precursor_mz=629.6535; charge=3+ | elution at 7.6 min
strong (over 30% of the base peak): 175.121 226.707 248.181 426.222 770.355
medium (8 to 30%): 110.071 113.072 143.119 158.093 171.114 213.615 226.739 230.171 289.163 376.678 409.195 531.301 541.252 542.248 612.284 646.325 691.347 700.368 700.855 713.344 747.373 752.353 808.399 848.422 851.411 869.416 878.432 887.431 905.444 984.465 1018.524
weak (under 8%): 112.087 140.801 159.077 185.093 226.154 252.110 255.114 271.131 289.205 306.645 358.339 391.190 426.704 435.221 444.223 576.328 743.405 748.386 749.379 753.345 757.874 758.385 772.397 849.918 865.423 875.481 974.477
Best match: (tmt)-LGTTDSVDVGTADHNR
Estimated confidence: 90%
PTMs: a TMT 6/10/11-plex tag on the N-terminus
Molecular formula: C74[13C]4H128N23[15N]O30
Calculated monoisotopic mass: 1885.9333 Da
Intensity explained: 50%
Precursor neutral mass: 1885.939 Da
Order taken from the database: L1-S6
Annotated peaks: immonium H at 110.071, immonium R-17 at 112.087, y(1)-17 at 158.093, GT internal at 159.077, y(1) at 175.121, y(3)^2 at 213.615, intact tag at 230.171, HN internal at 252.110, y(4)^2 at 271.131, y(2) at 289.163, y(5)^2 at 306.645, y(7)-18^2 at 376.678, y(3)-17 at 409.195, y(3) at 426.222, y(8)-17^2 at 426.704, y(8)^2 at 435.221, y(4) at 541.252, y(10)^2 at 542.248, y(5) at 612.284, y(6) at 713.344, y(7)-18 at 752.353, y(7)-17 at 753.345, y(7) at 770.355, b(15)-17^2 at 848.422, y(8)-18 at 851.411, y(8) at 869.416, y(9) at 984.465, b(8) at 1018.524

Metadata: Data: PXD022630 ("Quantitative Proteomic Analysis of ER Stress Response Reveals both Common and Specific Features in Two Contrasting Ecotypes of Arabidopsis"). This one is from Arabidopsis thaliana. The sample: material: whole seedlings. Proteins were subjected to digestion with trypsin. MS2 spectra: HCD, acquired on Q Exactive.